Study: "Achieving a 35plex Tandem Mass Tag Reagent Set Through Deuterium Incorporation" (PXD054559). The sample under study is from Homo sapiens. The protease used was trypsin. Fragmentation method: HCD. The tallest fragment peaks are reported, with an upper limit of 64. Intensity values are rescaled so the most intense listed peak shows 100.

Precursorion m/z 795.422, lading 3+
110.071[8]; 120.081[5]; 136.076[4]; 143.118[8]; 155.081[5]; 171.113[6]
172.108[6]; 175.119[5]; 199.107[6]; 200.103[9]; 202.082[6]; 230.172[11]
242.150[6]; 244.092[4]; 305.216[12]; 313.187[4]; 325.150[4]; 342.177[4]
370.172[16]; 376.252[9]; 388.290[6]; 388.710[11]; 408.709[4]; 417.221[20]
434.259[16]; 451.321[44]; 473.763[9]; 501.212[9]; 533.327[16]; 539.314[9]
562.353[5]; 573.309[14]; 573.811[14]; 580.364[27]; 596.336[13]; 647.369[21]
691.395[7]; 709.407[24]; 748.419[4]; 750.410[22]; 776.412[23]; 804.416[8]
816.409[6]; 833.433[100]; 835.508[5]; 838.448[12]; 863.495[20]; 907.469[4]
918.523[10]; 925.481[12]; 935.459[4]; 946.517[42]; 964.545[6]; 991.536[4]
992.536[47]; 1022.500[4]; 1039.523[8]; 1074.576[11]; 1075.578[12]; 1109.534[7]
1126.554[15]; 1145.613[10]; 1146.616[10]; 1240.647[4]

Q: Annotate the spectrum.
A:
451.321  y1 +K(+304.21)
580.364  y2 +E
709.407  y3 +E
838.448  y4 +E
925.481  y5 +S
1039.523  y6 +N
1126.554  y7 +S
434.259  b1 +(+304.21)-E
533.327  b2 +V
647.369  b3 +N
776.412  b4 +E
833.433  b5 +G
946.517  b6 +I
1074.576  b7 +Q
1145.613  b8 +A
562.353  y2-H2O
691.395  y3-H2O
907.469  y5-H2O
1022.500  y6-NH3
1109.534  y7-NH3
816.409  b5-NH3
748.419  a4
918.523  a6
143.118  internal GI-CO
171.113  internal GI
172.108  internal QA-CO
200.103  internal QA
202.082  internal SN
242.150  internal IQ
244.092  internal NE
313.187  internal IQA
305.216  whole tag
1075.578  b7 isotope
1146.616  b8 isotope

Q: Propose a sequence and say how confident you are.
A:
#1 (+304.21)-EVNEGIQALSNSEEEK(+304.21): very high, 99%

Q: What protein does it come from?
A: Formin-binding protein 4 (FNBP4, Q8N3X1), residues 303 to 318.

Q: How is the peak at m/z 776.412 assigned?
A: At m/z 776.412: b4, corresponding to the first 4 residues (EVNE), charge 1+.